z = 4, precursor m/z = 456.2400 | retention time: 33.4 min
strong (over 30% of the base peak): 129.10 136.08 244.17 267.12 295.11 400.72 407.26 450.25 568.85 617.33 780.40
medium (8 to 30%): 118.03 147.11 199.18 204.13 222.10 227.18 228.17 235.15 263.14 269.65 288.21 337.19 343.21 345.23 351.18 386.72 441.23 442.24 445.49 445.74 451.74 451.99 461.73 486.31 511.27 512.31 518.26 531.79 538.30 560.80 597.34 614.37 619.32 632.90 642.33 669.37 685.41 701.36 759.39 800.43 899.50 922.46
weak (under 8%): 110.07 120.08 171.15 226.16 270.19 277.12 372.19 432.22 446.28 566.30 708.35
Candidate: RLHMYIAYC(+57.02)QNKPK, 99%
Mods: carbamidomethylation on C9 | Chemical formula: C81H128N24O20S2 | Intensity explained: 37% | Cleavages seen: 8 of 13 | Species: Homo sapiens
Fragment assignments:
136.08 immonium Y
129.10 y1-H2O
407.26 b3
244.17 y2
351.18 b5++
486.31 y4
518.26 y12+++
538.30 b4
235.15 y4-NH3++
204.13 b3++
614.37 y5
597.34 y5-NH3
701.36 b5
147.11 y1
451.99 parent-NH3++++
451.74 parent-H2O++++
269.65 b4++
226.16 y2-H2O
110.07 immonium H
270.19 b2
708.35 y11++

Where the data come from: Material from Homo sapiens was analysed. Peptides were generated by digestion with trypsin. Fragmented using HCD.